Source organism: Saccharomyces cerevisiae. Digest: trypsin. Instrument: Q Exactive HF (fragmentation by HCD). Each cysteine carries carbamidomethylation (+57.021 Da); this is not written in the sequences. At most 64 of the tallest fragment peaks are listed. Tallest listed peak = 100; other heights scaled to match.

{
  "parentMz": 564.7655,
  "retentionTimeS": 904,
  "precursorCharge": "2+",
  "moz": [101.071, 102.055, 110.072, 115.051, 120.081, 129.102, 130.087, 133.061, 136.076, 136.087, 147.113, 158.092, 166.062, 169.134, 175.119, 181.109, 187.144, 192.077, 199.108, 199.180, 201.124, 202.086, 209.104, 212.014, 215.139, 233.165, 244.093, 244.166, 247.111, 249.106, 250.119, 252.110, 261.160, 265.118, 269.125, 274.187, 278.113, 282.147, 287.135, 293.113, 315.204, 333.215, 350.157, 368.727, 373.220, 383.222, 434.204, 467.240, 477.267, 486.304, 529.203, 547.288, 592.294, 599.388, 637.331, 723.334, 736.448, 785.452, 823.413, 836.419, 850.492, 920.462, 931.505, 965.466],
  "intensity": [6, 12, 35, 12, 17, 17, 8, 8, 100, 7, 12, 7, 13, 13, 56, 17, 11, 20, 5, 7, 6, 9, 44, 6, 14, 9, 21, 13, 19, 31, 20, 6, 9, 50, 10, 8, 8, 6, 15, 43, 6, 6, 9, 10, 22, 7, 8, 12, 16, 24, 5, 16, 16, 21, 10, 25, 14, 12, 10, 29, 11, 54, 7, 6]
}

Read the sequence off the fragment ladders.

Given a precursor m/z of 564.7655 and a charge of 2+, the neutral mass equals 1127.516 Da.

y series from the C-terminal end, starting value H2O + H+ (19.018):
y1 147.113: +128.095 = K
y3 333.215: +186.102 = a gap, perhaps S + V
y5 477.267: +144.052 = a gap, perhaps G + S
y6 592.294: +115.027 = D
y7 723.334: +131.040 = M
y8 836.419: +113.085 = L/I
y9 965.466: +129.047 = E
End of the y ladder to MH+: 163.06 = Y

Reading, N- to C-terminus: YELMD<144.052><186.102>K (unresolved stretches are given as masses). Mass does not tell L from I, so L stands for either.

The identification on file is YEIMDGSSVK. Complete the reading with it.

The gap of 144.052 is GS, calculated 144.053.
The gap of 186.102 is SV, calculated 186.100.
Whole peptide: calculated 1127.517 Da, measured 1127.516.

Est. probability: 0.99
Labelled peaks: 102.055 is imm E, 129.102 is y1-18, 130.087 is y1-17, 136.076 is imm Y, 147.113 is y1, 265.118 is a2, 293.113 is b2, 315.204 is y3-18, 333.215 is y3, 477.267 is y5, 592.294 is y6, 723.334 is y7, 836.419 is y8, 965.466 is y9